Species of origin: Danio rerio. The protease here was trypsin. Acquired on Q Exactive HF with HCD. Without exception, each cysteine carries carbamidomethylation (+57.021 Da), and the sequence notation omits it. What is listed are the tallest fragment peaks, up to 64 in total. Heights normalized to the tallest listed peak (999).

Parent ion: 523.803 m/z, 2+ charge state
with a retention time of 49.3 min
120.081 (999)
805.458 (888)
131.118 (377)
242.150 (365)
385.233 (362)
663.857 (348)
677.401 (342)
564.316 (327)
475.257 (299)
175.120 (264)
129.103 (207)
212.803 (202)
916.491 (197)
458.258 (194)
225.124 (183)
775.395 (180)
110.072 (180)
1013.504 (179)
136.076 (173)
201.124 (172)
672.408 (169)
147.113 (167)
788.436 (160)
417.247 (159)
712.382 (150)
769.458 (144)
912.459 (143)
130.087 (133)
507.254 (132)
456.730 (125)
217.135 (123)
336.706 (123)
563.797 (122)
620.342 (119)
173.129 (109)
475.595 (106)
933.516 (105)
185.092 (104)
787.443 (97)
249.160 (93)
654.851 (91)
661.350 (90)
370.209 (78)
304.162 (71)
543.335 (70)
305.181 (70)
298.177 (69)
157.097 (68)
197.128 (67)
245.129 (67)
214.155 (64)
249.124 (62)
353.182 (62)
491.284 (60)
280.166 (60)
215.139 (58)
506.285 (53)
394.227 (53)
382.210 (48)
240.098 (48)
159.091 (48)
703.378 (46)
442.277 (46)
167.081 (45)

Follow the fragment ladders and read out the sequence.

The precursor ion (m/z 523.803, charge 2+) has a neutral mass of 1045.591 Da.

The y series is read from the C-terminus and starts from water plus a proton (19.018):
y1 175.120: +156.102 = R
y2 304.162: +129.042 = E
y3 417.247: +113.085 = L/I
y4 564.316: +147.069 = F
y5 677.401: +113.085 = L/I
y6 805.458: +128.057 = Q
y7 933.516: +128.058 = Q
MH+ exceeds the last y ion by 113.08, corresponding to L/I

The b ladder begins at 1.007 (a proton) and is read from the N-terminus:
b2 242.150: +241.143 = a gap that fits L/I + Q (order open)
b3 370.209: +128.059 = Q

The peptide that matches is LQQLFLER, with a calculated mass of 1045.592 Da. The mass differences alone cannot distinguish L from I.

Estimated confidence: confident
Peak assignments: 120.081 = immonium F, 175.120 = y1, 214.155 = a2, 225.124 = b2-NH3, 242.150 = b2, 304.162 = y2, 353.182 = b3-NH3, 370.209 = b3, 394.227 = y6-H2O^2+, 417.247 = y3, 458.258 = y7-H2O^2+, 564.316 = y4, 677.401 = y5, 787.443 = y6-H2O, 788.436 = y6-NH3, 805.458 = y6, 916.491 = y7-NH3, 933.516 = y7
Probable second peptide in the scan: FPSLLTHNENLGTK, charge 3, m/z 524.28; its peaks: 147.113 = y1, 245.129 = b2, 305.181 = y3, 661.350 = y6, 775.395 = y7, 912.459 = y8, 1013.504 = y9